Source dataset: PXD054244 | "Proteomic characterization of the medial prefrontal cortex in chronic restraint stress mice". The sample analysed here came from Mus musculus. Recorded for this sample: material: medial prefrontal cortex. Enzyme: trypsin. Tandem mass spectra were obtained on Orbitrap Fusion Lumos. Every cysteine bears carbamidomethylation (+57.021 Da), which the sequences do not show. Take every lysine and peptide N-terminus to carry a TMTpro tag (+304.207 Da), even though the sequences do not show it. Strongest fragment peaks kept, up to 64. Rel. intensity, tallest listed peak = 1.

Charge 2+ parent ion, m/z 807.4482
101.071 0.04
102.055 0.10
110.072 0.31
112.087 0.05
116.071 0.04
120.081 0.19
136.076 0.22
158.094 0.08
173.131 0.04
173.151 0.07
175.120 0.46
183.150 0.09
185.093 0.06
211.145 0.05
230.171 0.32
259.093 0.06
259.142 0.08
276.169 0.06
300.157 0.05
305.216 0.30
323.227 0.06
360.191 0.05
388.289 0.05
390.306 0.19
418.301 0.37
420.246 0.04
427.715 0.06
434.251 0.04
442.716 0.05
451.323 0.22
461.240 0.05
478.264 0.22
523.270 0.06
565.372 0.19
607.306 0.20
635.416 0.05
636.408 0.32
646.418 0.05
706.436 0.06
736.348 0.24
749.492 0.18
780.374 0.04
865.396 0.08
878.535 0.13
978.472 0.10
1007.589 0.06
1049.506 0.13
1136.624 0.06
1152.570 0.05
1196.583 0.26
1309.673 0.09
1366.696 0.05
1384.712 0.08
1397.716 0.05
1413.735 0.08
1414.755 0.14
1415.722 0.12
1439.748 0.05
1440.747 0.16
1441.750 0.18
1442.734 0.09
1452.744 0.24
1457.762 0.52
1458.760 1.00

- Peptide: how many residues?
  11 residues in total.

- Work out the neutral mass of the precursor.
  1612.882 Da; that is (m/z − 1.00728) times 2.

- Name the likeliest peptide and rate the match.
  1. LFAIEEETTTR (confidence 90%)

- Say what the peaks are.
  E immonium at 102.055 | R-NH3 immonium at 112.087 | F immonium at 120.081 | y1-NH3 at 158.094 | y1 at 175.120 | internal EE at 259.093 | y2-NH3 at 259.142 | y2 at 276.169 | cleaved tag at 305.216 | y3-NH3 at 360.191 | a1 at 390.306 | b1 at 418.301 | y4-NH3 at 461.240 | y4 at 478.264 | b2 at 565.372 | y5 at 607.306 | b3 at 636.408 | y6 at 736.348 | b4 at 749.492 | y7 at 865.396 | b5 at 878.535 | y8 at 978.472 | b6 at 1007.589 | y9 at 1049.506 | b7 at 1136.624 | y10 at 1196.583

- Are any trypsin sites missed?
  Zero missed sites.

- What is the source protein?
  Serine/threonine-protein kinase TBK1 (Tbk1, Q9WUN2), residues 70 to 80.